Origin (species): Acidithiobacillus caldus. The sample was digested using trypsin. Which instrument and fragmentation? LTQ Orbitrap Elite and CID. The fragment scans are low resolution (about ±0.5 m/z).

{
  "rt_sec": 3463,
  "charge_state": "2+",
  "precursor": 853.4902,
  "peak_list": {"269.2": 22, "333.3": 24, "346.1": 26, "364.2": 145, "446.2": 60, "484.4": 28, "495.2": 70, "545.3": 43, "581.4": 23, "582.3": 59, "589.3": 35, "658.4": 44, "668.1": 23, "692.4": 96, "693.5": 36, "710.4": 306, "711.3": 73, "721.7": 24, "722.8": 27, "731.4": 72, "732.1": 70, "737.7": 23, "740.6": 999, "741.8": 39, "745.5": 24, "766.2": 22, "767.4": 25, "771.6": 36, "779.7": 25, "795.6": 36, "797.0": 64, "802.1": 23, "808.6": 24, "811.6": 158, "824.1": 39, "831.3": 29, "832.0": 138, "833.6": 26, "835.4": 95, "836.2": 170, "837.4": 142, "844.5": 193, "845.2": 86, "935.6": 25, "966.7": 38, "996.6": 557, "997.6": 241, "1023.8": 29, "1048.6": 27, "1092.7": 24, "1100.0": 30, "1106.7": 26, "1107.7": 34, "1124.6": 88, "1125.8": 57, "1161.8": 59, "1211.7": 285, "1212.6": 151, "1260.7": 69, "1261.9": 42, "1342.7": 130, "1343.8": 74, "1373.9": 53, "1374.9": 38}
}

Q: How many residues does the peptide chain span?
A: The peptide is 15 residues long.

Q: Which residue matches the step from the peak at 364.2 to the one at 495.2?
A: The observed gap, 131.0, agrees with the residue mass of methionine (M), 131.0.

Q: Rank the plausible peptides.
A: LLHMSQPQLLVLGEK
Certainty: 0.99
Other contenders: none found

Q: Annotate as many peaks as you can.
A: y3 333.3; b3-H2O 346.1; b3 364.2; y4 446.2; b4 495.2; y5 545.3; b5 582.3; y6 658.4; b6-H2O 692.4; b6-H2O M+1 693.5; b6 710.4; b6 M+1 711.3; y13++ 740.6; y7 771.6; y14++ 797.0; precursor-H2O++ 844.5; precursor-NH3++ 845.2; b8 935.6; y9 996.6; y9 M+1 997.6; b9 1048.6; y10-H2O 1106.7; y10-NH3 1107.7; y10 1124.6; y10 M+1 1125.8; b10 1161.8; y11 1211.7; y11 M+1 1212.6; b11 1260.7; b11 M+1 1261.9; y12 1342.7; y12 M+1 1343.8

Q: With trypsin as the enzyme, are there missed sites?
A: No missed sites.

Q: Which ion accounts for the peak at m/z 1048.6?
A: mz=1048.6; ion=b9; description=the first 9 residues (LLHMSQPQL), charge 1+